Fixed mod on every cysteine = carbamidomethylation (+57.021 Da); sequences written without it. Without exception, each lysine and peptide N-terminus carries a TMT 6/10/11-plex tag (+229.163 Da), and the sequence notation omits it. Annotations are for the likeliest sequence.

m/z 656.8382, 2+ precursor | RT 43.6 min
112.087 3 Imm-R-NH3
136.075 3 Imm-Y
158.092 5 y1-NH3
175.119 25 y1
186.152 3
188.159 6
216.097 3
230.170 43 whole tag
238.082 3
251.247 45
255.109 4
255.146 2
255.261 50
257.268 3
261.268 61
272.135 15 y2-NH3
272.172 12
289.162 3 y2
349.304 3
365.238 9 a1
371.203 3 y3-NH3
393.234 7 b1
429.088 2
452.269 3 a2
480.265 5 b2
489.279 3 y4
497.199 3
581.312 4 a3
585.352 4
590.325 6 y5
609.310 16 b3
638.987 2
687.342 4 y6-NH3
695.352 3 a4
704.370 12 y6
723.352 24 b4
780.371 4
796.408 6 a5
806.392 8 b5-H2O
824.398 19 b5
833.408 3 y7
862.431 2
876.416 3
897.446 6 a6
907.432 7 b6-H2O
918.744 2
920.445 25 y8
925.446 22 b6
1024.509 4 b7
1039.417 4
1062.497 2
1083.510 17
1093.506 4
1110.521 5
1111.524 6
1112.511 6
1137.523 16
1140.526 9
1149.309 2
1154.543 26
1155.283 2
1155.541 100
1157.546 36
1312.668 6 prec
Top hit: YSENTTVNR
Reliability: 99%
Monoisotopic mass: 1311.6622 Da | Precursor error: -0.3 ppm | Explained intensity: 40% | Bond coverage: 8 of 8 | Measured neutral mass: 1311.662 Da

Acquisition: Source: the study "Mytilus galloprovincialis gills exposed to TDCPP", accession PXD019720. Sample origin: Mytilus galloprovincialis. Sample details: run type: fraction series; material: gills; mixed conditions: control, solvent control (acetone) and TDCPP 10 µg/L at 7 and 28 days; extract: high pH reversed-phase peptide fraction; fraction: fraction 2. The digest was prepared with trypsin. Spectra were acquired on LTQ Orbitrap Elite.